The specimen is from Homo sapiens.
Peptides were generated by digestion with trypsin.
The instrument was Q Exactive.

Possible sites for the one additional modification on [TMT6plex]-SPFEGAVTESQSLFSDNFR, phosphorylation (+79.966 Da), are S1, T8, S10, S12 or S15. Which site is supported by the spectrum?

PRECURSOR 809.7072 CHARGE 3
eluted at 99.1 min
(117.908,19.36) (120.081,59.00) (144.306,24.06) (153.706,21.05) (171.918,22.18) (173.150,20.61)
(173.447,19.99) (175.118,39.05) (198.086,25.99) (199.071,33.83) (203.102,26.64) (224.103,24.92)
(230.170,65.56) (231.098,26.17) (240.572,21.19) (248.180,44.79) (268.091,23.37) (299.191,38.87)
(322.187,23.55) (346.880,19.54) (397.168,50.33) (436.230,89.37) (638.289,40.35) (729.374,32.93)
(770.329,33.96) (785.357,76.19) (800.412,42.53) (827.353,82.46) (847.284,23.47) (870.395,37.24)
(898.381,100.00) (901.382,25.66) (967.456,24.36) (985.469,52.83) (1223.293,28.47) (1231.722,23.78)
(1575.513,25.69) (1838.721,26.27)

The ion evidence from b1 at 397.168, b4 at 770.329 and b5 at 827.353 matches a modified S1 and not a modification on T8. On the basis of b1 at 397.168, b4 at 770.329 and b5 at 827.353, the site that fits is S1, not S10. The site that agrees with b1 at 397.168, b5 at 827.353 and y8 at 985.469 is S1 and not S12. The peptide is [TMT6plex]-S[Phospho]PFEGAVTESQSLFSDNFR; the site is S1.

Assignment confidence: 99%
Ion assignments:
y1: 175.118
y2: 322.187
y3: 436.230
y5: 638.289
y6: 785.357
y8: 985.469
y17(2+): 967.456
b1: 397.168
b4: 770.329
b5: 827.353
b5-98: 729.374
b6-98: 800.412
TE-28 internal: 203.102
TE internal: 231.098
imm. F: 120.081
cleaved tag: 230.170